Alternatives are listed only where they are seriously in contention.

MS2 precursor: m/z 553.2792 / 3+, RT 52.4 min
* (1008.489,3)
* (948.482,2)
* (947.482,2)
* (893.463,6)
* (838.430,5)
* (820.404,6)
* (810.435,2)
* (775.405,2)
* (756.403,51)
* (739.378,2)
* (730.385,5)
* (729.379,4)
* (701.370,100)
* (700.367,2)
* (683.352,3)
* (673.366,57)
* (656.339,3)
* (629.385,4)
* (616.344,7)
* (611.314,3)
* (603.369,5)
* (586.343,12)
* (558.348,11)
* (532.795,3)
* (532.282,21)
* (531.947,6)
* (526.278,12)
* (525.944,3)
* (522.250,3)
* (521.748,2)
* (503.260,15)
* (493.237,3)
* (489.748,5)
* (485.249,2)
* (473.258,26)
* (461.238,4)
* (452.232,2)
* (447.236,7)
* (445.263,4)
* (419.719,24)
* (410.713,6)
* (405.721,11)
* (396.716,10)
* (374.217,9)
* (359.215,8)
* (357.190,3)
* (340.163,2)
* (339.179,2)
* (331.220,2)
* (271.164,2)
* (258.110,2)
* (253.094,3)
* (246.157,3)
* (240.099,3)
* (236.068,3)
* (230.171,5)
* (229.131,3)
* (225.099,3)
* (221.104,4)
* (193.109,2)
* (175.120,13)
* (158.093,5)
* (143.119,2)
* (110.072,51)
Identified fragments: 175.120 is y1 +R, 246.157 is y2 +A, 374.217 is y3 +Q, 503.260 is y4 +E, 616.344 is y5 +I, 673.366 is y6 +G, 820.404 is y7 +M(ox), 359.215 is b1 +(tmt)-E, 473.258 is b2 +N, 586.343 is b3 +I, 701.370 is b4 +D, 838.430 is b5 +H, 419.719 is b5²⁺, 493.237 is b6²⁺ +M(ox), 521.748 is b7²⁺ +G, 158.093 is y1-NH3, 229.131 is y2-NH3, 357.190 is y3-NH3, 485.249 is y4-H2O, 656.339 is y6-NH3, 756.403 is y7-CH4SO, 893.463 is y8-CH4SO, 1008.489 is y9-CH4SO, 410.713 is b5-H2O²⁺, 331.220 is a1, 445.263 is a2, 558.348 is a3, 810.435 is a5, 531.947 is precursor-CH4SO³⁺, 225.099 is internal DH-CO, 240.099 is internal EQ-H2O, 253.094 is internal DH, 258.110 is internal EQ, 110.072 is Imm-H, 230.171 is tag ion, 522.250 is b7²⁺ isotope
Interpretation: (tmt)-ENIDHM(ox)GIEQAR
Confidence in the match: 99%
Modified residues: a TMT 6/10/11-plex tag on the N-terminus and oxidation on M6
Molecular formula: C65[13C]4H113N20[15N]O24S
Calculated monoisotopic mass: 1656.8093 Da
Explained intensity: 79%
Protein's organism: Desulfitobacterium hafniense
Observed mass: 1656.816 Da
Order not shown by the fragments: none

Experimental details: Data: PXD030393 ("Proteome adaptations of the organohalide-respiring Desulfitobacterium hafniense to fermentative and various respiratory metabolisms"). The sample was taken from Desulfitobacterium hafniense DCB-2. Sample conditions: strain: DCB-2; material: cells; extract: OFF-Gel peptide fraction; fraction: 02. Peptides were generated by digestion with trypsin. Instrument: Orbitrap Fusion Lumos (fragmentation by HCD).